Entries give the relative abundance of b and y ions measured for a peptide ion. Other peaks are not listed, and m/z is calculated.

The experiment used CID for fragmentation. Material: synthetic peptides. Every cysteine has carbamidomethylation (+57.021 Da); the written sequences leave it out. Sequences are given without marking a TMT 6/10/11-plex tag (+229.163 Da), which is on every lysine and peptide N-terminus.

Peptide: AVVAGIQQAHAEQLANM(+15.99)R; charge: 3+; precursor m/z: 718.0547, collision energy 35
499.344 20 b3
507.234 10 y4
543.261 30 y9(2+)
570.381 10 b4
578.780 10 y10(2+)
602.854 50 b10(2+)
620.318 20 y5
627.403 40 b5
638.372 40 b11(2+)
642.809 30 y11(2+)
702.893 100 b12(2+)
706.839 50 y12(2+)
740.487 30 b6
748.377 10 y6
766.923 40 b13(2+)
791.891 10 y14(2+)
823.465 40 b14(2+)
858.983 40 b15(2+)
868.545 20 b7
877.420 30 y7
948.457 40 y8
989.523 20 b17(2+)
996.604 10 b8
1067.641 30 b9
1085.516 30 y9

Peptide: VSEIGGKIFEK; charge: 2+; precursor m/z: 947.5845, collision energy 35
329.239 15 b1
376.276 80 y1
416.271 19 b2
505.318 37 y2
545.313 92 b3
565.353 9 b7(2+)
590.379 6 y6(2+)
618.889 23 y7(2+)
621.895 16 b8(2+)
652.387 56 y3
658.397 46 b4
675.431 22 y8(2+)
695.429 16 b9(2+)
715.419 20 b5
739.953 7 y9(2+)
759.950 79 b10(2+)
765.471 45 y4
772.440 10 b6
783.469 80 y10(2+)
1122.729 13 y5
1129.698 33 b7
1179.750 20 y6
1236.772 100 y7
1242.782 52 b8
1349.856 50 y8
1389.851 27 b9
1478.898 9 y9
1518.893 42 b10
1565.930 48 y10

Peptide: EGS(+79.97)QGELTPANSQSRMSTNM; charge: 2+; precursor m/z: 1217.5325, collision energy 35
359.213 3 b1
416.234 4 b2
583.221 1 y5
583.233 1 b3
613.766 15 y11(2+)
711.291 2 b4
739.323 3 y6
769.359 1 y14(2+)
826.355 13 y7
862.391 2 y16(2+)
897.355 19 b6
926.425 7 b15(2+)
954.413 6 y8
991.946 25 b16(2+)
1009.919 2 y18(2+)
1010.439 24 b7
1035.462 2 b17(2+)
1041.445 20 y9
1085.985 2 b18(2+)
1111.487 4 b8
1143.007 32 b19(2+)
1155.488 19 y10
1226.525 4 y11
1279.577 4 b10
1323.578 100 y12
1393.620 4 b11
1424.626 37 y13
1537.710 25 y14
1608.710 4 b13
1666.752 4 y15
1723.774 14 y16
1851.844 12 b15
1982.884 2 b16

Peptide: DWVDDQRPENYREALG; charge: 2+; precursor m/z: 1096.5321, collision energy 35
345.197 8 b1
531.276 5 b2
602.807 3 y10(2+)
630.345 5 b3
666.836 27 y11(2+)
685.831 1 b9(2+)
708.367 5 y6
724.350 7 y12(2+)
742.852 3 b10(2+)
745.372 36 b4
781.863 1 y13(2+)
822.410 16 y7
824.384 3 b11(2+)
831.398 2 y14(2+)
860.399 89 b5
902.434 18 b12(2+)
924.437 100 y15(2+)
951.453 2 y8
966.956 4 b13(2+)
988.457 5 b6
1002.474 8 b14(2+)
1048.506 22 y9
1059.016 26 b15(2+)
1144.558 9 b7
1204.607 1 y10
1332.666 52 y11
1370.654 8 b9
1447.692 19 y12
1484.697 2 b10
1562.719 1 y13
1847.867 3 y15

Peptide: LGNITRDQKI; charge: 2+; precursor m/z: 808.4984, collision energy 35
343.254 5 b1
400.276 2 b2
442.779 1 b6(2+)
444.777 1 y5(2+)
489.360 11 y2
500.293 3 b7(2+)
514.319 9 b3
551.843 2 y7(2+)
564.322 8 b8(2+)
608.864 4 y8(2+)
617.418 65 y3
627.403 13 b4
637.375 6 y9(2+)
728.450 10 b5
732.445 14 y4
742.951 100 b9(2+)
884.552 8 b6
888.546 4 y5
989.594 7 y6
999.578 91 b7
1102.678 4 y7
1127.637 11 b8
1216.721 3 y8
1273.743 11 y9

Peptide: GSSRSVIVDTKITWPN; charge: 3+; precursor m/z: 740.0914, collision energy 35
230.114 11 y2
309.182 3 b4(2+)
352.698 3 b5(2+)
402.232 3 b6(2+)
416.193 4 y3
458.774 9 b7(2+)
494.295 3 y6(2+)
508.309 7 b8(2+)
517.241 4 y4
565.822 100 b9(2+)
602.332 56 y8(2+)
616.346 3 b10(2+)
617.357 4 b4
630.325 3 y5
651.866 7 y9(2+)
704.389 4 b5
708.408 10 y10(2+)
794.975 13 b11(2+)
803.457 1 b6
851.517 26 b12(2+)
879.509 3 y13(2+)
902.041 49 b13(2+)
916.541 9 b7
923.025 3 y14(2+)
966.541 3 y15(2+)
987.582 16 y6
995.080 51 b14(2+)
1015.610 4 b8
1088.630 16 y7
1130.637 9 b9

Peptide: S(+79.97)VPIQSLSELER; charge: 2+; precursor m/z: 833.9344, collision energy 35
304.162 1 y2
373.706 1 y6(2+)
397.169 13 b1
417.246 8 y3
496.237 2 b2
546.288 3 y4
586.320 3 y10(2+)
633.320 7 y5
635.854 1 y11(2+)
706.374 8 b4
746.404 6 y6
961.495 9 y8
1034.548 1 b7
1074.579 3 y9
1171.632 100 y10
1250.623 2 b9
1270.700 24 y11
1363.707 1 b10
1492.750 4 b11

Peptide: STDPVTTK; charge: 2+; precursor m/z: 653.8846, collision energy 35
317.202 2 b1
376.276 6 y1
418.250 3 b2
477.323 5 y2
533.277 94 b3
578.371 7 y3
630.330 4 b4
729.398 4 b5
774.492 100 y5
830.446 3 b6
889.519 3 y6
931.493 2 b7
990.567 3 y7

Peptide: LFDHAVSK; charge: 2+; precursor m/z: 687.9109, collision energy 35
343.254 13 b1
376.276 10 y1
385.740 1 y5(2+)
443.253 1 y6(2+)
463.308 24 y2
490.323 9 b2
516.787 5 y7(2+)
562.376 21 y3
605.350 100 b3
633.413 19 y4
742.409 10 b4
770.472 88 y5
813.446 13 b5
885.499 11 y6
912.514 14 b6
999.546 3 b7
1032.568 14 y7